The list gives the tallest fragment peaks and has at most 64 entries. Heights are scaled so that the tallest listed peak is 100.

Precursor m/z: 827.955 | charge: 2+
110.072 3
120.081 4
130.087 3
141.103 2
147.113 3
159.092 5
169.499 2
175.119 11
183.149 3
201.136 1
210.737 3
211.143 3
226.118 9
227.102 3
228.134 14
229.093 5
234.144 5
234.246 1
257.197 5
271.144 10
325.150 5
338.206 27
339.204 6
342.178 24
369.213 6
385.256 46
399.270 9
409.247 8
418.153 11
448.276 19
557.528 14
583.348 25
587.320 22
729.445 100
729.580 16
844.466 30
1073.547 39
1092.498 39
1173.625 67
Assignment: INNLQDIDPLATLSK
Est. probability: 99%
Modified residues: none; Monoisotopic mass: 1653.8938 Da; Bond coverage: 7 of 14; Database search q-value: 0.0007; From protein: U2A'/phosphoprotein 32 family A C-terminal domain-containing protein (CHLRE_16g679600v5, A0A2K3CV63); Observed mass: 1653.895 Da
Ions assigned: [(729.445, "y7"), (844.466, "y8"), (342.178, "b3"), (448.276, "y4"), (228.134, "b2"), (234.144, "y2"), (325.150, "b3-NH3"), (130.087, "y1-NH3"), (147.113, "y1")]

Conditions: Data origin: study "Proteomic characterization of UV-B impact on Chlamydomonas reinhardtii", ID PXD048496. The sample comes from Chlamydomonas reinhardtii. Recorded for this sample: material: cells, membrane-enriched pellet; treatment: control (UV-B blocked); time: 16 h; medium: High Salt Medium. The proteins underwent trypsin digestion. Instrument: Q Exactive HF.